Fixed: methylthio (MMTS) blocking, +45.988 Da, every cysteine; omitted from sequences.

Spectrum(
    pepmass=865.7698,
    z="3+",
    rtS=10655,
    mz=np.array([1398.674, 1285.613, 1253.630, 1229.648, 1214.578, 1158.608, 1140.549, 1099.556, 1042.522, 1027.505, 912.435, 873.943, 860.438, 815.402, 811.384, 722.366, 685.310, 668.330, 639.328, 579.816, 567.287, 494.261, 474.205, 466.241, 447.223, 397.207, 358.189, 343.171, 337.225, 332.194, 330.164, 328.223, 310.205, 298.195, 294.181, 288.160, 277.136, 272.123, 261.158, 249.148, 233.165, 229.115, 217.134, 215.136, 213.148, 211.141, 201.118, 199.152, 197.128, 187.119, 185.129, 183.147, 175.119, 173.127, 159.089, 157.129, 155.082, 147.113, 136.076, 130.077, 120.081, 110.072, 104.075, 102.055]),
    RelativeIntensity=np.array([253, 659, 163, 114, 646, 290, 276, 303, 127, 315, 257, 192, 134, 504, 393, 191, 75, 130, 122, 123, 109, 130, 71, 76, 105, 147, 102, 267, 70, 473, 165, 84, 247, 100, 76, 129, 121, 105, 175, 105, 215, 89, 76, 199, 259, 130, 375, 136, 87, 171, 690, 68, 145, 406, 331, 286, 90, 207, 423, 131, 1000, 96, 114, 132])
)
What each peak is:
136.076 → Imm-Y
811.384 → y7
1140.549 → y10
912.435 → y8
147.113 → y1
215.136 → b2
873.943 → y16^2+
1253.630 → y11
397.207 → y3
102.055 → Imm-E
639.328 → y5
197.128 → b2-H2O
328.223 → b3
Potential peptides: {"LTLVCTTAPGPLELDLTGDLESYK": "90%"}
Mods: only the fixed ones | Calculated monoisotopic mass: 2594.2859 Da | Mass error: +0.6 ppm | Intensity explained: 19% | Bond coverage: 10 of 23 | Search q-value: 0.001
Another precursor seems to contribute: AIFLADGNIFTTGFSR (2+), giving y1 175.119, b2 185.129, y4 466.241, y5 567.287, y7 815.402, y10 1099.556, y11 1214.578, y12 1285.613

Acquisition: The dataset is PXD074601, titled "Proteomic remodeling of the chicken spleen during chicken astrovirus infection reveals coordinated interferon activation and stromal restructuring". Derived from Gallus gallus. Sample conditions: strain: specific-pathogen-free White Leghorn; material: spleen; time: 4 days post-infection. Digested with trypsin. MS/MS acquired on Q Exactive.